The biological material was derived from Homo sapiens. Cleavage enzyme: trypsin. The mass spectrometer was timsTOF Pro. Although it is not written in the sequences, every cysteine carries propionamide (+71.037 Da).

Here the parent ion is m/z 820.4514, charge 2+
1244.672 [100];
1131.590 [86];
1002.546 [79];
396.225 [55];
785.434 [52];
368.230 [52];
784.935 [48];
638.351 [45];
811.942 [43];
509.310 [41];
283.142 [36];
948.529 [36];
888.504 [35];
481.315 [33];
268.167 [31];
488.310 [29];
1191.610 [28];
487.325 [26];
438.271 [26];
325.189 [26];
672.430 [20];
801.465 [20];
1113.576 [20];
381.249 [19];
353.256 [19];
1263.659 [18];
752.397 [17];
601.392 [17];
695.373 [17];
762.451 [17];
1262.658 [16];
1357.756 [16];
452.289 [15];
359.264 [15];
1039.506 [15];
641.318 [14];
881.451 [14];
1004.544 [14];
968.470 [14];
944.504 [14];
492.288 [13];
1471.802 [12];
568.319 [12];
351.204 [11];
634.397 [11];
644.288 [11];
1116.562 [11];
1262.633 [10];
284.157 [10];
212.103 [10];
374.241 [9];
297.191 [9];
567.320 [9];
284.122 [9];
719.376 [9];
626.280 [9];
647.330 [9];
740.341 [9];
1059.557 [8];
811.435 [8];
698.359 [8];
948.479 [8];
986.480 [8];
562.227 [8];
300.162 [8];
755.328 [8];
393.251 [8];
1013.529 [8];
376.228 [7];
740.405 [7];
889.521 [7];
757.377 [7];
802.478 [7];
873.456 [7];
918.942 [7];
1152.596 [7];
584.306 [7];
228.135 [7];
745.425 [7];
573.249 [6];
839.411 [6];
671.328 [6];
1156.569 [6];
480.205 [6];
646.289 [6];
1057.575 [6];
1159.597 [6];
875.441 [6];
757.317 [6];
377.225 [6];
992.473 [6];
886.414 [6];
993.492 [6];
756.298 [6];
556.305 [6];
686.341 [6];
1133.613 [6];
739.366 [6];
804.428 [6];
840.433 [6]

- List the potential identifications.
  APNILENSEALELVK
Confidence: near certain

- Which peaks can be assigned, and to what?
  359.264 y3, 488.310 y4, 601.392 y5, 672.430 y6, 801.465 y7, 888.504 y8, 1002.546 y9, 1131.590 y10, 1244.672 y11, 1357.756 y12, 1471.802 y13, 784.935 y14^2, 283.142 b3, 396.225 b4, 509.310 b5, 638.351 b6, 752.397 b7, 968.470 b9, 1039.506 b10, 1152.596 b11, 1113.576 y10-H2O, 492.288 b5-NH3, 368.230 a4, 481.315 a5, 811.435 precursor-H2O^2, 811.942 precursor-NH3^2, 212.103 internal-PN, 228.135 internal-NI, 325.189 internal-PNI, 438.271 internal-PNIL, 785.434 y14^2 iso1

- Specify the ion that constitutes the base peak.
  For m/z 1244.672, the assignment is y11: the last 11 residues (LENSEALELVK), charge 1+.

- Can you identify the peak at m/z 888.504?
  What appears at m/z 888.504 is y8, namely the last 8 residues (SEALELVK), charge 1+.